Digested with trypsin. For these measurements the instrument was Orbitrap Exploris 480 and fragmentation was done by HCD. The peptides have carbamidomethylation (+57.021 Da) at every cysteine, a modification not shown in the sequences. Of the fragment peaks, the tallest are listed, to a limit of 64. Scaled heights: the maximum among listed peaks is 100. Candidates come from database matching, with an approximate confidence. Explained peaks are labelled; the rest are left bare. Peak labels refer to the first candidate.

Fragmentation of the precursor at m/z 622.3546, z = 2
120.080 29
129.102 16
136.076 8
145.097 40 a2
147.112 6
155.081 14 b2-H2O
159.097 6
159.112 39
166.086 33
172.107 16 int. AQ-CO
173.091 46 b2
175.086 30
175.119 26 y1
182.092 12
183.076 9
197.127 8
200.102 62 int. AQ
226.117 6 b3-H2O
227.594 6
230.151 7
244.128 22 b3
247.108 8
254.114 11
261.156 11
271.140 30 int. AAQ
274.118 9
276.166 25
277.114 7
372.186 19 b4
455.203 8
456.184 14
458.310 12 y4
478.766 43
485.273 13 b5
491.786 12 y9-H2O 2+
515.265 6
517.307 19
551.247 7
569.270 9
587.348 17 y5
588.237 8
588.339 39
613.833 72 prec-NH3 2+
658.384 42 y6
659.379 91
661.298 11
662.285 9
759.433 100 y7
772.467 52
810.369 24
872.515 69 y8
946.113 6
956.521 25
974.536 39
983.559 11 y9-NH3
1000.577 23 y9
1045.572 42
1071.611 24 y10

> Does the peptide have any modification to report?
No modifications to list.

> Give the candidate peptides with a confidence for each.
{"TAAQLTAEAVLR": "99%"}

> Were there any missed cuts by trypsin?
No, none.

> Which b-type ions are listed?
b2, b3, b4 and b5.